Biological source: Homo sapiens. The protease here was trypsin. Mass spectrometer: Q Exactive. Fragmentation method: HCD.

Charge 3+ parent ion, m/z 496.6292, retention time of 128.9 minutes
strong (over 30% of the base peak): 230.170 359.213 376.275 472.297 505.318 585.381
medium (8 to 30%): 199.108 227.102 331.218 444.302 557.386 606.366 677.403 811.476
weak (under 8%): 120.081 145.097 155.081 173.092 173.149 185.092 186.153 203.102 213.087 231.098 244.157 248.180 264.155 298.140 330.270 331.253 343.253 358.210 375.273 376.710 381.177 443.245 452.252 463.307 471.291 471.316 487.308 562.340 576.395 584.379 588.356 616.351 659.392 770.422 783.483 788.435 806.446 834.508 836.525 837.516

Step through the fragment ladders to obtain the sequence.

Given a precursor m/z of 496.6292 and a charge of 3+, the neutral mass equals 1486.866 Da.

y series, C-terminal residue first, counted from water plus a proton (19.018):
y1 376.275: +357.257 = K(+229.16)
y2 505.318: +129.043 = E
y3 606.366: +101.048 = T
y4 677.403: +71.037 = A
y5 806.446: +129.043 = E
Subtract the last y ion from the whole peptide (MH+): 681.43 = unidentified residues

From the N-terminus, the b series, with one proton (1.007) as its origin:
b1 359.213: +358.206 = E with the terminal +229.16
b2 472.297: +113.084 = L/I
b3 585.381: +113.084 = L/I
b5 811.476: +226.095 = a gap consistent with E + P

Across the two ladders, b 585.381 to the complement of y 806.446: 97.05 = P

matched_peptide = (+229.16)-ELIPEATEK(+229.16); calculated_mass = 1486.865 Da. These steps cannot tell L from I.

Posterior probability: 99%
Fragment assignments: int AT-CO (145.097), int AT-H2O (155.081), int AT (173.092), int PE-CO (199.108), int TE-CO (203.102), int TE-H2O (213.087), int PE (227.102), tag ion (230.170), int TE (231.098), y2-H2O(2+) (244.157), int PEA (298.140), a1 (331.218), b1 (359.213), y1 (376.275), y6-H2O(2+) (443.245), a2 (444.302), y6(2+) (452.252), b2 (472.297), y2-H2O (487.308), y2 (505.318), a3 (557.386), b3 (585.381), y3-H2O (588.356), y3 (606.366), y4-H2O (659.392), y4 (677.403), a5 (783.483), y5-H2O (788.435), y5 (806.446), b5 (811.476)